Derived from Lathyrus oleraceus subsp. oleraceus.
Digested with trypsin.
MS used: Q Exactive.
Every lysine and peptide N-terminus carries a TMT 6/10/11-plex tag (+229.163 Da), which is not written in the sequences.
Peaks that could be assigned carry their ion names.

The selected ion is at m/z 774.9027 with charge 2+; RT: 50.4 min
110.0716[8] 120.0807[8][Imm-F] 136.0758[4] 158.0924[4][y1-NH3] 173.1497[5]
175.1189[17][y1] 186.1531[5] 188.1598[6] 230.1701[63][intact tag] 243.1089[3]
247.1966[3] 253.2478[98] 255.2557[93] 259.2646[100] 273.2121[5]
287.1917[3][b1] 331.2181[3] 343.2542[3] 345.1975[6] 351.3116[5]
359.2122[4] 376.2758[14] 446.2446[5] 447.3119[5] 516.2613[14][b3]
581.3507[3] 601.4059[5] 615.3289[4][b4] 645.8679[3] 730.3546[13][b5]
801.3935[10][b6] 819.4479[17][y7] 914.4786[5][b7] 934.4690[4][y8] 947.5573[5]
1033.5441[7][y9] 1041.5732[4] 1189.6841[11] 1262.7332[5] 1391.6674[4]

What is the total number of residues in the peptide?
The peptide is 12 residues long.

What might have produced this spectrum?
GNDVDAIFNQAR, probability 99%